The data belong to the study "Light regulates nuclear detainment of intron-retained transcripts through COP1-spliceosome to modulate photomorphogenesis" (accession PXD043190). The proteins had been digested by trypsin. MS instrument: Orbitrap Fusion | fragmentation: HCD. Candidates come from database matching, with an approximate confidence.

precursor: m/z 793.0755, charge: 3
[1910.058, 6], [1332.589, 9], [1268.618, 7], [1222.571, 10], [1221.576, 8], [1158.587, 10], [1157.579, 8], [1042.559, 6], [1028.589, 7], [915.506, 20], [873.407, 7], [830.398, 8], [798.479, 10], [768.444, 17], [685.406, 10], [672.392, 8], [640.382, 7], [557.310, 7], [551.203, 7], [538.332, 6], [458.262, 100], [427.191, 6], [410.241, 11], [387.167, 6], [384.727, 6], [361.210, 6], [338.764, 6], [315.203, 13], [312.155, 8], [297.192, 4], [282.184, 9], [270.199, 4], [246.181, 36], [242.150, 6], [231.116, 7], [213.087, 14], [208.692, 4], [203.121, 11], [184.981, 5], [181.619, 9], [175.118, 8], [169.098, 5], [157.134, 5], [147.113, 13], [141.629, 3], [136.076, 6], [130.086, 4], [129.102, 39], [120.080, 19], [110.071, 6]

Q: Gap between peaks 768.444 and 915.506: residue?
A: The spacing of 147.062 matches phenylalanine (F), whose residue mass is 147.068.

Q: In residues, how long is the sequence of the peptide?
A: It contains 21 residues.

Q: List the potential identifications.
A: MVKPALQFIQGTDEM[+15.9949]TIPDVK (prob. 0.99)

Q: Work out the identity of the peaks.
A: [(120.080, "imm(F)"), (129.102, "y1-H2O"), (130.086, "y1-NH3"), (147.113, "y1"), (169.098, "PA internal"), (203.121, "a2"), (213.087, "PD internal"), (231.116, "b2"), (242.150, "LQ internal"), (246.181, "y2"), (297.192, "KPA internal"), (312.155, "PDV internal"), (361.210, "y3"), (384.727, "b7(2+)"), (410.241, "PALQ internal"), (458.262, "y4"), (557.310, "PALQF internal"), (640.382, "b6"), (672.392, "y6"), (768.444, "b7"), (915.506, "b8"), (1028.589, "b9"), (1221.576, "y11"), (1222.571, "y11 M+1"), (1332.589, "y12-NH3")]